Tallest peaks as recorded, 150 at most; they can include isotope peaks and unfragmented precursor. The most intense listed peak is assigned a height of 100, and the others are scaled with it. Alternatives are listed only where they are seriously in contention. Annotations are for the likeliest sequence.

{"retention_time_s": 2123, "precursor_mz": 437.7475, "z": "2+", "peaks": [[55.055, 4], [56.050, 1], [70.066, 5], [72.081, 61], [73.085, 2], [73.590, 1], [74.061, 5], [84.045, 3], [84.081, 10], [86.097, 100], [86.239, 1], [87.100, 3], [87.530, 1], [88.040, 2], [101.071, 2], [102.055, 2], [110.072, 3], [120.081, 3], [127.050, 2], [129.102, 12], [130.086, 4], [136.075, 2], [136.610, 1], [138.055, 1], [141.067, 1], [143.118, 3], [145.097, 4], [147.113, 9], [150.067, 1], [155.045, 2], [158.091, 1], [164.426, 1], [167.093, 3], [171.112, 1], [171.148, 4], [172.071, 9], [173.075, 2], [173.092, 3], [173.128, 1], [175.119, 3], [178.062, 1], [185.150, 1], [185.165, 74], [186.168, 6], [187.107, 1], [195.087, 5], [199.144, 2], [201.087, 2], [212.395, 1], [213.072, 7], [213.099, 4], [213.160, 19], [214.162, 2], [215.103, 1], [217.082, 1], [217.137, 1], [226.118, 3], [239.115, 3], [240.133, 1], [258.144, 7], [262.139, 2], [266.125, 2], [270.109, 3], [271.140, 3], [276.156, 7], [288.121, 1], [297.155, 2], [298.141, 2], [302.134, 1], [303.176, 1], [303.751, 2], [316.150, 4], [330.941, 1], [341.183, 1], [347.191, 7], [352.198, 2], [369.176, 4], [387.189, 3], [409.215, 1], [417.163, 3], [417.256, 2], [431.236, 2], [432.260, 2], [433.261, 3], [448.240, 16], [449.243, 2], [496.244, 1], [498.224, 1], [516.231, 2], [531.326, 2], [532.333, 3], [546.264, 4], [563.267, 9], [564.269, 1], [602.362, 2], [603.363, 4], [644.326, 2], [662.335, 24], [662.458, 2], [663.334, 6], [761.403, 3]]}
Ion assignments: 147.113 y1 +K | 276.156 y2 +E | 347.191 y3 +A | 448.240 y4 +T | 563.267 y5 +D | 662.335 y6 +V | 761.403 y7 +V | 213.160 b2 +LV | 129.102 y1-H2O | 130.086 y1-NH3 | 258.144 y2-H2O | 644.326 y6-H2O | 185.165 a2 | 145.097 TA-CO internal | 171.148 VV-CO internal | 173.092 TA internal | 187.107 VD-CO internal | 199.144 VV internal | 201.087 AE internal | 215.103 VD internal | 217.082 DT internal | 270.109 DTA-H2O internal | 288.121 DTA internal | 298.141 VDT-H2O internal | 302.134 TAE internal | 316.150 VDT internal | 387.189 VDTA internal | 417.163 DTAE internal | 72.081 imm. V | 74.061 imm. T | 84.045 imm. E-H2O | 84.081 imm. K-NH3 | 86.097 imm. L/I | 88.040 imm. D | 102.055 imm. E | 73.085 imm. V M+1 | 87.100 imm. L/I M+1 | 186.168 a2 M+1 | 214.162 b2 M+1 | 449.243 y4 M+1 | 564.269 y5 M+1 | 663.334 y6 M+1
Proposed peptides: {"LVVDTAEK": "99%"}
Modified residues: none
Molecular formula: C38H67N9O14
Theoretical neutral mass: 873.4807 Da
Precursor mass error: -0.3 ppm
Explained intensity: 77%
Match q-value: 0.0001
Taxon: Fructobacillus tropaeoli
Neutral mass: 873.480 Da

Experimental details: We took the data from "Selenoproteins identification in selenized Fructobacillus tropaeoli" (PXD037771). This one is from Fructobacillus tropaeoli. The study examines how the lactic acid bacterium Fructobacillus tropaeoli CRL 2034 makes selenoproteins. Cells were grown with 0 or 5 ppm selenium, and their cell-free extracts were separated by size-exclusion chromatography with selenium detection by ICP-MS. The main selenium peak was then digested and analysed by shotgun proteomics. Experimental condition: strain: CRL 2034; material: cell-free extract; medium: MRSf; time: 24 h growth; extract: size-exclusion chromatography selenium peak fraction, trypsin digest. The protease here was trypsin. Acquisition details: instrument Q Exactive HF, fragmentation HCD.